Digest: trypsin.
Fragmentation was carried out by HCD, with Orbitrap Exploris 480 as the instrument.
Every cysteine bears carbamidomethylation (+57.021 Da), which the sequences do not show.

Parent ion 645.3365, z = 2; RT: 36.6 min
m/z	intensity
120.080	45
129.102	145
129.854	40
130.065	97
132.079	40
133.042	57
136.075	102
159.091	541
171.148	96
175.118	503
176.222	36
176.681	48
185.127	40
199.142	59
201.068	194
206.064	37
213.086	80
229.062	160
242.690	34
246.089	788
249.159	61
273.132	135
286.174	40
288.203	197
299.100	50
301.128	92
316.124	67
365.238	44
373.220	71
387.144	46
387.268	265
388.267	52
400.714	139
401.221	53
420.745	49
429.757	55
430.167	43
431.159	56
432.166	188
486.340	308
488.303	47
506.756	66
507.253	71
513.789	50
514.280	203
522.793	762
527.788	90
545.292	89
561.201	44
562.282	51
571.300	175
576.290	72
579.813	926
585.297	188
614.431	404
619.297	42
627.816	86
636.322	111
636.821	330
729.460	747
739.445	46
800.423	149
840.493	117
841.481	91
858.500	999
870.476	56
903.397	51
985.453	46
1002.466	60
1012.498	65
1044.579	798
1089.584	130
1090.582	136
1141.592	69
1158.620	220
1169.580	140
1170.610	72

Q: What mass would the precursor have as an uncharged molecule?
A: 1288.658 Da, calculated as (m/z − 1.00728) × 2.

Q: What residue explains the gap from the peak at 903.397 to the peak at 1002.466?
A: The gap is 99.069, which matches valine (V), residue mass 99.068.

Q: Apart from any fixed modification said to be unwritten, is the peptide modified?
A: Nope.

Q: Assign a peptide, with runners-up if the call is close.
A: MNWEDKVVIR (high)

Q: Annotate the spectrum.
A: 159.091 (imm W), 171.148 (internal VV-CO), 175.118 (y1+), 199.142 (internal VV), 229.062 (b2-NH3+), 246.089 (b2+), 273.132 (internal NW-CO), 288.203 (y2+), 301.128 (internal NW), 387.268 (y3+), 420.745 (y7-H2O++), 429.757 (y7++), 430.167 (internal NWE), 432.166 (b3+), 486.340 (y4+), 513.789 (y8-H2O++), 514.280 (y8-NH3++), 522.793 (y8++), 571.300 (y9-NH3++), 579.813 (y9++), 614.431 (y5+), 636.821 (parent-NH3++), 729.460 (y6+), 840.493 (y7-H2O+), 841.481 (y7-NH3+), 858.500 (y7+), 903.397 (b7+), 1002.466 (b8+), 1044.579 (y8+), 1141.592 (y9-NH3+), 1158.620 (y9+)

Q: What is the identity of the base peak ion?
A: It is y7+ at m/z 858.500: the last 7 residues (EDKVVIR), charge 1+.

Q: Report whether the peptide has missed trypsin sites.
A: Yes; the enzyme missed 1, after K6.

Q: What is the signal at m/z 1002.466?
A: m/z: 1002.466 | Ion: b8+ | Description: the first 8 residues (MNWEDKVV), charge 1+

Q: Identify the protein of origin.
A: Vitellogenin-6 (vit-6, P18948), residues 949 to 958.